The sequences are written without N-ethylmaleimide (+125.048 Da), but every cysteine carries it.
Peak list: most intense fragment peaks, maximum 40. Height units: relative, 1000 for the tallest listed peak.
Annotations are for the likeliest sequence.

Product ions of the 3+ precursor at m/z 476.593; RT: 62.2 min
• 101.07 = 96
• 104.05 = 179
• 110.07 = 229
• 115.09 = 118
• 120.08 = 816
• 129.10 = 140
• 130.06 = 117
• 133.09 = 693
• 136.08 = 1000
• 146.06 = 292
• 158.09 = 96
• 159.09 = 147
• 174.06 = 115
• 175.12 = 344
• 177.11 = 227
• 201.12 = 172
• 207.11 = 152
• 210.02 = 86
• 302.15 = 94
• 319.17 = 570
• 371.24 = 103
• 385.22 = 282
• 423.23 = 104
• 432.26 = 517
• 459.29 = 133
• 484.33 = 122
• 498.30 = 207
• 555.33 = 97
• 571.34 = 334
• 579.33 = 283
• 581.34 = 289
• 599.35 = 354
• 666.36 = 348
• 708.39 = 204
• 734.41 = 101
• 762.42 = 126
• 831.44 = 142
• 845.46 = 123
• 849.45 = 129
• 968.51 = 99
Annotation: y1 175.12; y3 319.17; y4 432.26; y5 579.33; y6 666.36; b3 385.22; b4 498.30; b5 599.35; b6 762.42; b7 849.45; y1-NH3 158.09; y3-NH3 302.15; b5-H2O 581.34; b7-H2O 831.44; immonium F 120.08; immonium Y 136.08
Leading candidate: RLDLTYSFLGSR (99%)
Chemical formula: C64H102N18O19
Theoretical neutral mass: 1426.7569 Da
Explained intensity: 57%
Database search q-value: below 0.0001
Precursor neutral mass: 1426.757 Da
Order not shown by the fragments: R1-D3, G10-S11

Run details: Source organism: Rattus norvegicus. Protease used: trypsin. MS used: Q Exactive HF.